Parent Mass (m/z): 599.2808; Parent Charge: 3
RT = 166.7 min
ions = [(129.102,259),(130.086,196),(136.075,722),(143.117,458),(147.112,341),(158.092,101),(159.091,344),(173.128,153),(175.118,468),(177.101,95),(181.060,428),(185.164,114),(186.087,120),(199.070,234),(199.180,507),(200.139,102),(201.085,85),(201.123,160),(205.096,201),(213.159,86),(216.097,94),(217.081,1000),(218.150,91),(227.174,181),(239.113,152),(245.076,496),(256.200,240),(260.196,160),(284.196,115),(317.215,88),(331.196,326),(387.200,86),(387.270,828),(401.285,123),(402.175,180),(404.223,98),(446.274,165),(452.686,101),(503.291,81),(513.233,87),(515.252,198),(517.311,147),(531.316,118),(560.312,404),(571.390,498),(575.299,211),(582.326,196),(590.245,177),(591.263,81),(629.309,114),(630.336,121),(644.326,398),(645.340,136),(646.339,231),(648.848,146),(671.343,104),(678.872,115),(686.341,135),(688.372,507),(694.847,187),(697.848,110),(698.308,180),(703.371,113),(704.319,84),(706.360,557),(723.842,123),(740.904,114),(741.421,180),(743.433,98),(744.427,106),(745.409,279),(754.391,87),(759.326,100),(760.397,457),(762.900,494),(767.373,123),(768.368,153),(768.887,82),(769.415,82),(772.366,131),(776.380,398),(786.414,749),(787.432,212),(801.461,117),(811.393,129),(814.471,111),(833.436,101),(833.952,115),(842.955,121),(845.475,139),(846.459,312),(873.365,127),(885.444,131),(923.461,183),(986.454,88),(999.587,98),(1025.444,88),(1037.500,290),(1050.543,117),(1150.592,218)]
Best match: DEYTHLNYGQEWLK - 99%
PTMs: none
Elemental formula: C82H114N20O26
Order taken from the database: D1-E2, Q10-E11
Fragment assignments: 129.10 y1-H2O+; 130.09 y1-NH3+; 136.08 imm. Y; 147.11 y1+; 159.09 imm. W; 217.08 a2+; 245.08 b2+; 260.20 y2+; 402.18 internal-YTH; 446.27 y3+; 644.33 y10++; 694.85 y11++; 703.37 y5+; 759.33 b6+; 760.40 y6+; 767.37 y12-H2O++; 776.38 y12++; 873.37 b7+; 923.46 y7+; 1037.50 y8+; 1150.59 y9+

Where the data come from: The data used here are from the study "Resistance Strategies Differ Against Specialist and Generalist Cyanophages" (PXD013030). Recorded for this sample: organism: Synechococcus; treatment: cyanophage infection. Cleavage enzyme: trypsin. Instrument = Q Exactive; fragmentation = HCD.